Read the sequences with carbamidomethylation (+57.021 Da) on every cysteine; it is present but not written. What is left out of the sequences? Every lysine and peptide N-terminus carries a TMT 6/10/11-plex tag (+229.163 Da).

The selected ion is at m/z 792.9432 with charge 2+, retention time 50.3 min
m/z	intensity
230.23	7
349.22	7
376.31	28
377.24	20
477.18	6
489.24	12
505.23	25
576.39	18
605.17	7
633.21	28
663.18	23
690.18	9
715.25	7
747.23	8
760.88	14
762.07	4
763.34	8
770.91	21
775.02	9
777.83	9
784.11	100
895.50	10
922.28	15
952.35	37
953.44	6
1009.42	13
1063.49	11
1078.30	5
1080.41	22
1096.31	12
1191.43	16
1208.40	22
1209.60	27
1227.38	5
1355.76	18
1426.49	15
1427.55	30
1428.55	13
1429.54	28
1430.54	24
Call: FQQGTMSSLK
Certainty: 99%
Mods: only the fixed ones; Monoisotopic mass: 1583.8747 Da; Precursor mass error: -1.8 ppm; Taxon: Mus musculus; Measured neutral mass: 1583.872 Da; Stretches of unproven order: T5-M6
Matched peaks:
a1 349.22
y1 376.31
a2 477.18
y2 489.24
b2 505.23
y3 576.39
a3 605.17
b3 633.21
y4 663.18
b4 690.18
a5 763.34
parent-H2O²⁺ 784.11
y6 895.50
b6 922.28
y7 952.35
y7+i 953.44
b7 1009.42
y8-NH3 1063.49
b8-H2O 1078.30
y8 1080.41
b8 1096.31
b9-H2O or y9-NH3 1191.43
y9 1208.40
b9 1209.60

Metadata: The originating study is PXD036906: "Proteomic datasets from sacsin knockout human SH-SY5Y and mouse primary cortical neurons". In terms of species, the sample is from Mus musculus. Peptides were generated by digestion with trypsin. Tandem mass spectra were obtained by CID. The fragment scans are low resolution (about ±0.5 m/z).